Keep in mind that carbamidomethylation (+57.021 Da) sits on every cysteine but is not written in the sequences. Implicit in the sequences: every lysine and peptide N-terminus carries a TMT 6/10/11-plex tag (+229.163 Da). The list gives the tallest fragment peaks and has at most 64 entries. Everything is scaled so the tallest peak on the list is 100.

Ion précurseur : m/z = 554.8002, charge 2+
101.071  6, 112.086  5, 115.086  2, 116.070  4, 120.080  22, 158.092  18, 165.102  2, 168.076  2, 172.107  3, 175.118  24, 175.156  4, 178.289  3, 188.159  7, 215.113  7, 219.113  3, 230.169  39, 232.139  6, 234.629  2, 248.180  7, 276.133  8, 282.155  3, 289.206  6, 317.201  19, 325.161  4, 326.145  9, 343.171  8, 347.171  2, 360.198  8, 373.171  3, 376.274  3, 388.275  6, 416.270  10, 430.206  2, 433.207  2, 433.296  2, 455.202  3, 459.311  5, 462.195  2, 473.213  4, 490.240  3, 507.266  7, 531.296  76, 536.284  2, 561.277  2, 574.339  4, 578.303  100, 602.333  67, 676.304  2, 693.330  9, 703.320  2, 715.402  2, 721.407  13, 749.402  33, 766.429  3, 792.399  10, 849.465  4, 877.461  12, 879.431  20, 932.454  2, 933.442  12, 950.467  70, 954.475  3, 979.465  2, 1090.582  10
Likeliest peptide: SVDAFQGR
Posterior probability: 0.99
Molecular formula: C45[13C]4H78N13[15N]O15
Monoisotopic mass: 1107.5876 Da
Error: -1.5 ppm
Explained intensity: 73%
Bond coverage: 7 of 7
From protein: Regulator of nonsense transcripts 1 (Upf1, Q9EPU0)
Position in protein: 831-838
Taxon: Mus musculus
Specificity: one end was not made by the enzyme
Labelled peaks:
y1	175.12
y2	232.14
y3	360.20
y4	507.27
y5	578.30
y6	693.33
y6(2+)	347.17
y7	792.40
b1	317.20
b2	416.27
b3	531.30
b4	602.33
b5	749.40
b6	877.46
y1-17	158.09
y2-17	215.11
y3-17	343.17
y4-17	490.24
y5-17	561.28
y6-17	676.30
a1	289.21
a2	388.28
a4	574.34
a5	721.41
a6	849.47
int AF	219.11
int FQ	276.13
int VDAF	433.21
int DAFQ	462.20
imm(Q)	101.07
imm(R-17)	112.09
imm(F)	120.08
intact tag	230.17

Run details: The sample was obtained from Mus musculus. The sample: strain: C57BL/6J; genotype: wild type. Protease used: trypsin. Data acquired on Orbitrap Fusion Lumos.